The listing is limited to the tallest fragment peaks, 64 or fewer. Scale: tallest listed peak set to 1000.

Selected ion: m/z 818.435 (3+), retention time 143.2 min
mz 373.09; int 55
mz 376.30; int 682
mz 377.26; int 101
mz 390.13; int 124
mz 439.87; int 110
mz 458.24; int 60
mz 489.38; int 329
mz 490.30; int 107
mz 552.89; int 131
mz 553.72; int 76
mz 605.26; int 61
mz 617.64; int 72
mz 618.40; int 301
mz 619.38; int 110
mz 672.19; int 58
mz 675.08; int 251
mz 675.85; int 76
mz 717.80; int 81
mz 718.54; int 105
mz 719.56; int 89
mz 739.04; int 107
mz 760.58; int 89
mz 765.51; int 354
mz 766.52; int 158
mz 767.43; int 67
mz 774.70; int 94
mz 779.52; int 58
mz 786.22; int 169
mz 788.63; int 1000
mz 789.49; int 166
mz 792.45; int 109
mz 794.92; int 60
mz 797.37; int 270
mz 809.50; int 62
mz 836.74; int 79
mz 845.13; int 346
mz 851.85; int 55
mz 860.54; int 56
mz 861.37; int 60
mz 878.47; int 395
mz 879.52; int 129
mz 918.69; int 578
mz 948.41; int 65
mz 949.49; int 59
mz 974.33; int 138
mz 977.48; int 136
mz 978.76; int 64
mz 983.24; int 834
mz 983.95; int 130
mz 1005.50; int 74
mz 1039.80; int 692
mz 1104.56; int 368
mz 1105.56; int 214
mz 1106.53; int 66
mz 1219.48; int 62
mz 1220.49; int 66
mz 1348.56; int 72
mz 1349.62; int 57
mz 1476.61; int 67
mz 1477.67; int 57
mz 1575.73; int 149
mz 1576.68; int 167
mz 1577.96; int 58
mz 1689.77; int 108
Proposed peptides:
- [+229.1629]-DIFLDDGVDEQVLM[+15.9949]ELK[+229.1629] (99%)
Molecular formula: C103[13C]8H179N21[15N]2O36S | Intensity explained: 74% | Cleavages seen: 14 of 16 | Protein: Transcription initiation factor IIA subunit 1 (GTF2A1, P52655) | Residues: 27-43 | Measured neutral mass: 2452.283 Da | Order not shown by the fragments: D1-I2
Peak annotations: y1 = 376.30, y1 M+1 = 377.26, y5^2 = 439.87, b2 = 458.24, y2 = 489.38, y2 M+1 = 490.30, b8^2 = 552.89, b3 = 605.26, y3 = 618.40, y3 M+1 = 619.38, b10^2 = 675.08, b4 = 718.54, b11^2 = 739.04, y4 = 765.51, y4 M+1 = 766.52, b12-H2O^2 = 779.52, b12^2 = 788.63, b13^2 = 845.13, y5-H2O = 860.54, y5 = 878.47, y5 M+1 = 879.52, b14^2 = 918.69, b6 = 948.41, y6 or a7 = 977.48, b15^2 = 983.24, b7 = 1005.50, b16^2 = 1039.80, b8 = 1104.56, b9 = 1219.48, b10 = 1348.56, b11 = 1476.61, b11 M+1 = 1477.67, b12 = 1575.73, b12 M+1 = 1576.68

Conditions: The sample was taken from Homo sapiens. The protease here was trypsin. Instrument and fragmentation method: Orbitrap Fusion Lumos, CID. Low-resolution MS/MS; allow 0.5 m/z on fragment masses.